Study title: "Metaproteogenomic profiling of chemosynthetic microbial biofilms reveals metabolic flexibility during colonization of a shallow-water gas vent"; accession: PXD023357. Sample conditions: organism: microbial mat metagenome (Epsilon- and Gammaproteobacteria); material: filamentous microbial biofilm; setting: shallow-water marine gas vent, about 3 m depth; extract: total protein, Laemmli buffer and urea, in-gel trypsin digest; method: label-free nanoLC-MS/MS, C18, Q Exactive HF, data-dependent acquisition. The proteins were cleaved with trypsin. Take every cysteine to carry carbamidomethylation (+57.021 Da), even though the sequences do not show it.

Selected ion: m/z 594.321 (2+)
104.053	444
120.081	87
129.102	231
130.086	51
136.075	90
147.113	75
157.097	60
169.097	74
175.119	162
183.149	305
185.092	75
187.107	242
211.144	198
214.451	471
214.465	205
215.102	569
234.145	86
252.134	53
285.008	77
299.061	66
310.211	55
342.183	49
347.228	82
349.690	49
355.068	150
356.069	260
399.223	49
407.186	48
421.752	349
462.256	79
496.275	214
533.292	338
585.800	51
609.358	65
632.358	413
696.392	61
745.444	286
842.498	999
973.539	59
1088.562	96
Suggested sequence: VDMPLVADLSK
Chance of being right: 0.99
Runners-up: nothing close
Theoretical neutral mass: 1186.6268 Da; Matched intensity: 72%; Cleavages seen: 10 of 10; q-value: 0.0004
Fragment ions: 147.113 [y1], 234.145 [y2], 347.228 [y3], 462.256 [y4], 533.292 [y5], 632.358 [y6], 745.444 [y7], 842.498 [y8], 421.752 [y8++], 973.539 [y9], 1088.562 [y10], 215.102 [b2], 129.102 [y1-H2O], 130.086 [y1-NH3], 187.107 [a2], 183.149 [internal-PL-CO], 211.144 [internal-PL], 310.211 [internal-PLV], 342.183 [internal-MPL], 399.223 [internal-LVAD], 496.275 [internal-PLVAD], 609.358 [internal-PLVADL], 104.053 [imm(M)]